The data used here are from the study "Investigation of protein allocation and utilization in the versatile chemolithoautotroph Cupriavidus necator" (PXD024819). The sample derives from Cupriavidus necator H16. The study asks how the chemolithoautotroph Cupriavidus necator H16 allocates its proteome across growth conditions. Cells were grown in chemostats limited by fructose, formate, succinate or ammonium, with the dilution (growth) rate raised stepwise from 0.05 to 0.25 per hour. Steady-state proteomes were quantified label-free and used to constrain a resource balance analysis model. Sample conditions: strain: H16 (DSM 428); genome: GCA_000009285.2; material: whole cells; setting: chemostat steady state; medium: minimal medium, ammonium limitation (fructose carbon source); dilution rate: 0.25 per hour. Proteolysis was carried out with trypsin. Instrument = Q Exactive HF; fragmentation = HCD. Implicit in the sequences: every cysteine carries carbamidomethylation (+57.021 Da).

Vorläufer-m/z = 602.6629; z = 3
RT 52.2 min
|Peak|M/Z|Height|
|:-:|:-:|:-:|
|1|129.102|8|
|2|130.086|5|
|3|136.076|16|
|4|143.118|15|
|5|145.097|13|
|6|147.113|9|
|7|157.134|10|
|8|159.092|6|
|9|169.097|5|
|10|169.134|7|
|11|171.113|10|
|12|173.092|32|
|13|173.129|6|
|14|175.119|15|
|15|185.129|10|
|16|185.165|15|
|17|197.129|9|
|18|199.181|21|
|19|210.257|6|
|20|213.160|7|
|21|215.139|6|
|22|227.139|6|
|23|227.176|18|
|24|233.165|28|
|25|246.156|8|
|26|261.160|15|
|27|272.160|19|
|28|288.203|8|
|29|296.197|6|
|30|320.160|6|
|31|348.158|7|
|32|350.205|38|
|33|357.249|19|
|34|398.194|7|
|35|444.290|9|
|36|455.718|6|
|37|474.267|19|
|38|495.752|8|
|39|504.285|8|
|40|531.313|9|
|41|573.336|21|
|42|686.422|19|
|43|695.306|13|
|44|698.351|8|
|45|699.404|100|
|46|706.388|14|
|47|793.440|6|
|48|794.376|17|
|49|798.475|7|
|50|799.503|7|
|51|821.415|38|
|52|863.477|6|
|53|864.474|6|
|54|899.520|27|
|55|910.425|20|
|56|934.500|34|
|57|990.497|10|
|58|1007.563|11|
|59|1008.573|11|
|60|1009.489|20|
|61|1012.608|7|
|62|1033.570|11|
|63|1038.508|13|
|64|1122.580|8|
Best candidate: LFADTM[Oxidation]VITVPASSPIK [99%]
Chemical formula: C82H136N18O25S | Precursor mass error: +1.3 ppm | Matched intensity: 35% | Cleavages seen: 9 of 16 | Protein's organism: Cupriavidus necator | Residues whose order the peaks leave open: L1-F2, A3-M6, P11-A12, P15-I16
Annotated peaks: 129.10 y1-H2O+; 130.09 y1-NH3+; 147.11 y1+; 233.17 a2+; 261.16 b2+; 348.16 internal-TM[Oxidation]V; 350.21 y7++; 357.25 y3+; 531.31 y5+; 695.31 b6+; 699.40 y7+; 794.38 b7+; 798.48 y8+; 899.52 y9+; 990.50 b9-H2O+; 1012.61 y10+